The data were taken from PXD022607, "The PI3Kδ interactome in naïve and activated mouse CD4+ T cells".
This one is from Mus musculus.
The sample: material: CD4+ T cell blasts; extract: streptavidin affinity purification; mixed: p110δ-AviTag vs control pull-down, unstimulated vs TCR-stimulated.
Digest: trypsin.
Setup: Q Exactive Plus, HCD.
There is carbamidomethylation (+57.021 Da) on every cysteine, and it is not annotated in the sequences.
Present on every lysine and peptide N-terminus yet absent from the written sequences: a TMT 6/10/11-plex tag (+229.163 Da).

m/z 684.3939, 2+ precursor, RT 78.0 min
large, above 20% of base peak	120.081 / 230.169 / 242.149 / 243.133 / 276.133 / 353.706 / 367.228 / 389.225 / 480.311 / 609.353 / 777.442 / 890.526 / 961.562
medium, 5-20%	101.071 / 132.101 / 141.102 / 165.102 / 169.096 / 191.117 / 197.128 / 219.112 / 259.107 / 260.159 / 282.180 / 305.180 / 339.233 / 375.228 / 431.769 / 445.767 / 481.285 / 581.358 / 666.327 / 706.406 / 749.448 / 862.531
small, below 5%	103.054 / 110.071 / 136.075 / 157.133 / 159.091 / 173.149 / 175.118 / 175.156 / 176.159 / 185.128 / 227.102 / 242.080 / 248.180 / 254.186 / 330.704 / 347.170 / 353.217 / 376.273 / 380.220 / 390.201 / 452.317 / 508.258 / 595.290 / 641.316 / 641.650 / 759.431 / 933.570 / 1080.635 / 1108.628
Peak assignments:
y1 +L: 132.10
y2 +Q: 260.16
y7: 759.43
b1 +H: 367.23
b2 +L: 480.31
b3 +E: 609.35
b4 +P: 706.41
b5 +A: 777.44
b5++: 389.23
b6 +L: 890.53
b6++: 445.77
b7 +A: 961.56
b7++: 481.29
b8 +F: 1108.63
y2-H2O: 242.15
y2-NH3: 243.13
y3-NH3: 390.20
b5-H2O++: 380.22
a1: 339.23
a2: 452.32
a3: 581.36
a5: 749.45
a6: 862.53
a7: 933.57
a8: 1080.64
int(PA-CO): 141.10
int(AL-CO): 157.13
int(PA): 169.10
int(AL): 185.13
int(AF-CO): 191.12
int(AF): 219.11
int(EP): 227.10
int(FQ): 276.13
int(PAL): 282.18
int(AFQ): 347.17
int(PALA): 353.22
imm Q: 101.07
imm H: 110.07
imm F: 120.08
whole tag: 230.17
Top candidate: HLEPALAFQL
How sure: confident, 99%
Mods: only the fixed ones
Theoretical neutral mass: 1366.7812 Da
Precursor mass error: -5.8 ppm
Share of listed intensity explained: 81%
Bonds covered: 9 of 9
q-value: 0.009